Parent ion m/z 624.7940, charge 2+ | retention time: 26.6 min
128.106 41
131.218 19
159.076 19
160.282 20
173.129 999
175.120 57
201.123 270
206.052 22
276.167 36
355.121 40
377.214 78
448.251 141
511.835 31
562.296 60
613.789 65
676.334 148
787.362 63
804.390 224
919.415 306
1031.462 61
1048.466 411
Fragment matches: y1 at 175.12, y2 at 276.17, y3 at 377.21, y4 at 448.25, y5 at 562.30, y6 at 676.33, y7 at 804.39, y8 at 919.42, y9 at 1048.47, b2 at 201.12, y7-NH3 at 787.36, a2 at 173.13
Call: SIEDQNNATTR - confident, 99%
PTMs: none | Chemical formula: C48H81N17O22 | Monoisotopic mass: 1247.5742 Da | Mass error: -0.6 ppm | Explained intensity: 90% | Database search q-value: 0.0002 | Protein: Occludin-Related Y (ORY, Q5LJN3) | Position in protein: 350-360 | Taxon: Drosophila melanogaster | Measured neutral mass: 1247.573 Da

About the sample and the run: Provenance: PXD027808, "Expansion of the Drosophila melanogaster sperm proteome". This sample is of Drosophila melanogaster origin. The digestion used trypsin. MS/MS acquired on Q Exactive.